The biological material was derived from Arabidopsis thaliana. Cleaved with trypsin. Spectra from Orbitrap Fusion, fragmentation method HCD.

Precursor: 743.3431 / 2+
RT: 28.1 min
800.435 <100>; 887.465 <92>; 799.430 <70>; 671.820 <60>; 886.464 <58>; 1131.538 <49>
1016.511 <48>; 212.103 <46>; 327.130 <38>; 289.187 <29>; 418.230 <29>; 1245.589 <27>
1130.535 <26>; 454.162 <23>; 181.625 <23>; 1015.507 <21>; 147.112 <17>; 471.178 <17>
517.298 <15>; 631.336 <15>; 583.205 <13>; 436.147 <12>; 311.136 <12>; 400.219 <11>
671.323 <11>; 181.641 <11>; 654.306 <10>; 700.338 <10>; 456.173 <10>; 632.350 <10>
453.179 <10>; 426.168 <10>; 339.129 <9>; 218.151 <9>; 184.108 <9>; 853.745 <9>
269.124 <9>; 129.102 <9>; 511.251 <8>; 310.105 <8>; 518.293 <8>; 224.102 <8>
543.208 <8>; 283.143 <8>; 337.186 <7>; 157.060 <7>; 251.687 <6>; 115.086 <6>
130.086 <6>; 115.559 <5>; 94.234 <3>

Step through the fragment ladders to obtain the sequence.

For the precursor at m/z 743.3431 in charge state 2+, the neutral mass is 1484.672 Da.

y ions, from the C-terminus, starting at water plus a proton (19.018):
y1 147.112: +128.094 = K
y2 218.151: +71.039 = A
y3 289.187: +71.036 = A
y4 418.230: +129.043 = E
y5 517.298: +99.068 = V
y6 631.336: +114.038 = N
y8 799.430: +168.094 = a gap that could be A + P
y9 886.464: +87.034 = S
y10 1015.507: +129.043 = E
y11 1130.535: +115.028 = D
MH+ - last y ion: 355.14 = a gap of unknown composition

Putting the steps together: [355.14]DES[168.094]NVEAAK. This is not a full sequence.

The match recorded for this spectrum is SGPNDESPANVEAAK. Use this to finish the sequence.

SGPN weighs 355.149, for the gap of 355.14.
PA weighs 168.090, for the gap of 168.094.
Peptide mass: 1484.674 Da (calculated).

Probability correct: 99%
Ion assignments:
* 129.102 = y1-H2O
* 130.086 = y1-NH3
* 147.112 = y1
* 218.151 = y2
* 224.102 = b3-H2O
* 269.124 = int. GPN
* 283.143 = int. PAN
* 289.187 = y3
* 327.130 = int. PND
* 339.129 = b4-NH3
* 400.219 = y8²⁺
* 418.230 = y4
* 454.162 = b5-NH3
* 456.173 = int. PNDE
* 471.178 = b5
* 511.251 = int. PANVE
* 517.298 = y5
* 543.208 = int. PNDES
* 583.205 = b6-NH3
* 631.336 = y6
* 671.323 = y13²⁺
* 799.430 = y8
* 886.464 = y9
* 1015.507 = y10
* 1130.535 = y11